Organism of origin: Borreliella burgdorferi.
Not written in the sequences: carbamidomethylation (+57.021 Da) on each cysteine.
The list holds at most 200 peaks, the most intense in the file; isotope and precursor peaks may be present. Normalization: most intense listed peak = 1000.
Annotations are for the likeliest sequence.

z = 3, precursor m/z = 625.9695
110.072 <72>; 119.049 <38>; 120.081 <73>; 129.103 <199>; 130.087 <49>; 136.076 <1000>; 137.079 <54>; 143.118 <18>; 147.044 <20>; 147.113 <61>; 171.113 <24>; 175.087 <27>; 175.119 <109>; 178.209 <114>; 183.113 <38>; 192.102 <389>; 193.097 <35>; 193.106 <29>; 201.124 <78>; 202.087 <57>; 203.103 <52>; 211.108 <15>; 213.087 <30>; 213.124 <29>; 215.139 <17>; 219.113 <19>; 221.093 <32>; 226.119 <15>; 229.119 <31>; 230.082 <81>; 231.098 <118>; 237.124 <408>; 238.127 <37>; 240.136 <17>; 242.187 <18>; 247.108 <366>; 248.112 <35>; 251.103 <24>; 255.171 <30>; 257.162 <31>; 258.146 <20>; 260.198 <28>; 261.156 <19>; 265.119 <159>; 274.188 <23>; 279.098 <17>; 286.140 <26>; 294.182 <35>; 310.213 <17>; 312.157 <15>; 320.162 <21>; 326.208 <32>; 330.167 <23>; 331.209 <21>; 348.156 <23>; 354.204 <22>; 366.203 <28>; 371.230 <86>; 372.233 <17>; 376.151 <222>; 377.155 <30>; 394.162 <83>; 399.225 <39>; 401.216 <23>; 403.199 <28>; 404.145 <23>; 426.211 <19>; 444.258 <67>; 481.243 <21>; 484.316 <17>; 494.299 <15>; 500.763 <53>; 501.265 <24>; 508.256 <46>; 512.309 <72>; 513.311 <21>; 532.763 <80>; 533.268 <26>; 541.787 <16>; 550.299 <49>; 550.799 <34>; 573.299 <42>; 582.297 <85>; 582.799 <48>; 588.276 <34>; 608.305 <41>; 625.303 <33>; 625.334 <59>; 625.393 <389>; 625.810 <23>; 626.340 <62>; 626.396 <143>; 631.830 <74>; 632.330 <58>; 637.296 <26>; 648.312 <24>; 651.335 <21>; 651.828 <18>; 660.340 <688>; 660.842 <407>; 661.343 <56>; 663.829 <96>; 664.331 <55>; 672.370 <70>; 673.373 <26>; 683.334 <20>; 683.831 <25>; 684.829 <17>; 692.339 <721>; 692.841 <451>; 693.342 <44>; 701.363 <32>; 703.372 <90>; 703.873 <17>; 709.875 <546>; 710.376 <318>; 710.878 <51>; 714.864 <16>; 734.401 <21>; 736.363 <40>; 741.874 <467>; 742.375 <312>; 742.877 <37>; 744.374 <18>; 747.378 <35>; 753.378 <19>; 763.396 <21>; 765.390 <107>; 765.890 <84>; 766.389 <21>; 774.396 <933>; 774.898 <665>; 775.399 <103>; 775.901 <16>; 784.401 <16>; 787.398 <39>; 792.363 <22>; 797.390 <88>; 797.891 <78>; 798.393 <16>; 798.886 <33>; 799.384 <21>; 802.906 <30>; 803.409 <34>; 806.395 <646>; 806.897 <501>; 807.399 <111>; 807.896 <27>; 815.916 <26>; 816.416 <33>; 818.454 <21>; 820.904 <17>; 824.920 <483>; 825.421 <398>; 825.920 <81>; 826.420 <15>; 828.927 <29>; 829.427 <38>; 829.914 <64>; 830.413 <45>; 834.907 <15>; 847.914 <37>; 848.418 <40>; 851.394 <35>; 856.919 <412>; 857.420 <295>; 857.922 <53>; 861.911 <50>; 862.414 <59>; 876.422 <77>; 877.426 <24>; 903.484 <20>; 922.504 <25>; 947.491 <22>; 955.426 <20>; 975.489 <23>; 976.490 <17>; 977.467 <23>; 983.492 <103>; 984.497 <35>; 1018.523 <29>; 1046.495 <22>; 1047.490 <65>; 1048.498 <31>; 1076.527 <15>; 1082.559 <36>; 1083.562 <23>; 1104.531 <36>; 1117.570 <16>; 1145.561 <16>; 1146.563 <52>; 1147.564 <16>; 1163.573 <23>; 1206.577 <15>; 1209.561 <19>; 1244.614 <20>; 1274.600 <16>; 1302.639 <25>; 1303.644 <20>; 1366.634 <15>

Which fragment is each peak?
y1 = 175.119 | y2 = 274.188 | y4 = 508.256 | y5 = 637.296 | y6 = 736.363 | y7 = 851.394 | y9^2 = 532.763 | y10^2 = 582.297 | y11^2 = 663.829 | y12^2 = 692.339 | y13^2 = 741.874 | y14^2 = 806.395 | y15^2 = 856.919 | b2 = 265.119 | b3 = 394.162 | y2-NH3 = 257.162 | y4-CH4SO = 444.258 | y5-CH4SO = 573.299 | y6-CH4SO = 672.370 | y7-CH4SO = 787.398 | y9-NH3 = 1047.490 | y9-CH4SO^2 = 500.763 | y10-NH3 = 1146.563 | y10-CH4SO^2 = 550.299 | y11-CH4SO^2 = 631.830 | y12-NH3 = 1366.634 | y12-CH4SO^2 = 660.340 | y12-H2O^2 = 683.334 | y12-NH3^2 = 683.831 | y13-CH4SO^2 = 709.875 | y14-CH4SO^2 = 774.396 | y14-H2O^2 = 797.390 | y15-CH4SO^2 = 824.920 | y15-H2O^2 = 847.914 | b2-H2O = 247.108 | b3-H2O = 376.151 | a2 = 237.124 | GY-CO internal = 193.097 | EV-CO internal = 201.124 | TE-CO internal = 203.103 | EV-H2O internal = 211.108 | TE-H2O internal = 213.087 | GY internal = 221.093 | EV internal = 229.119 | TE internal = 231.098 | EVG internal = 286.140 | TEV-H2O internal = 312.157 | VGY internal = 320.162 | TEV internal = 330.167 | Y immonium = 136.076 | Y immonium isotope = 137.079 | a2 isotope = 238.127 | b2-H2O isotope = 248.112 | b3-H2O isotope = 377.155 | y9-CH4SO^2 isotope = 501.265 | y9^2 isotope = 533.268 | y10-CH4SO^2 isotope = 550.799 | y10^2 isotope = 582.799 | y11-CH4SO^2 isotope = 632.330 | y12-CH4SO^2 isotope = 660.842 | y12-CH4SO^2 2nd isotope = 661.343 | y11^2 isotope = 664.331 | y6-CH4SO isotope = 673.373 | y12^2 isotope = 692.841 | y12^2 2nd isotope = 693.342 | y13-CH4SO^2 isotope = 710.376 | y13-CH4SO^2 2nd isotope = 710.878 | y13^2 isotope = 742.375 | y13^2 2nd isotope = 742.877 | y14-CH4SO^2 isotope = 774.898 | y14-CH4SO^2 2nd isotope = 775.399 | y14-CH4SO^2 3rd isotope = 775.901 | y14-H2O^2 isotope = 797.891 | y14-H2O^2 2nd isotope = 798.393 | y14^2 isotope = 806.897 | y14^2 2nd isotope = 807.399 | y14^2 3rd isotope = 807.896 | y15-CH4SO^2 isotope = 825.421 | y15-CH4SO^2 2nd isotope = 825.920 | y15-CH4SO^2 3rd isotope = 826.420 | y15-H2O^2 isotope = 848.418 | y15^2 isotope = 857.420 | y15^2 2nd isotope = 857.922 | y9-NH3 isotope = 1048.498 | y10-NH3 isotope = 1147.564

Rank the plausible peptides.
YTEVGYVGRDVESM[Oxidation]VR (0.99)

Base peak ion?
The ion Y immonium accounts for m/z 136.076: the immonium ion of tyrosine.

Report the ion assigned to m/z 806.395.
m/z 806.395 = y14^2; the last 14 residues (EVGYVGRDVESMVR), charge 2+.

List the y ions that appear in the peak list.
y1, y2, y4, y5, y6, y7, y9, y10, y11, y12, y13, y14 and y15.

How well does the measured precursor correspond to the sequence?
The expected m/z is 625.9684, making the error +1.8 ppm.